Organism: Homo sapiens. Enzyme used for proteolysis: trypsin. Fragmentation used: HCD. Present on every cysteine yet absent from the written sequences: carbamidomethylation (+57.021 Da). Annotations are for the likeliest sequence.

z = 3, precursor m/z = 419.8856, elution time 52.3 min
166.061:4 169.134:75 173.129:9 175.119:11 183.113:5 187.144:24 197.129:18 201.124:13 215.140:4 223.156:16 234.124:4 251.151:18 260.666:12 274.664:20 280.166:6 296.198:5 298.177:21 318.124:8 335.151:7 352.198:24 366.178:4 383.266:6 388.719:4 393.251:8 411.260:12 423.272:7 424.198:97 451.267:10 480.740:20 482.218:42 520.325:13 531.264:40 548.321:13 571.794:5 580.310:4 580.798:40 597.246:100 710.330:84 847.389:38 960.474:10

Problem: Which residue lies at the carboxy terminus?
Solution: R = arginine.

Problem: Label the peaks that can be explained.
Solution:
| m/z | ion |
|---|---|
| 597.246 | y4 |
| 424.198 | y6²⁺ |
| 710.330 | y5 |
| 169.134 | a2 |
| 482.218 | y3 |
| 531.264 | y8²⁺ |
| 580.798 | y9²⁺ |
| 847.389 | y6 |
| 352.198 | internal-TLH |
| 187.144 | internal-TL-CO |
| 298.177 | b3 |
| 274.664 | b5²⁺ |
| 480.740 | y7²⁺ |
| 251.151 | internal-LH |
| 197.129 | b2 |
| 223.156 | internal-LH-CO |
| 548.321 | b5 |
| 201.124 | internal-VT |
| 520.325 | a5 |
| 411.260 | b4 |
| 175.119 | y1 |
| 960.474 | y7 |
| 451.267 | internal-VTLH |
| 173.129 | internal-VT-CO |
| 318.124 | y2-NH3 |
| 393.251 | b4-H2O |
| 335.151 | y2 |
| 280.166 | b3-H2O |
| 383.266 | a4 |
| 183.113 | internal-VT-H2O |
| 571.794 | y9-H2O²⁺ |
| 388.719 | b7²⁺ |
| 215.140 | internal-TL |
| 366.178 | internal-HID |

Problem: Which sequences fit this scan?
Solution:
* PVTLHIDFCR - 99%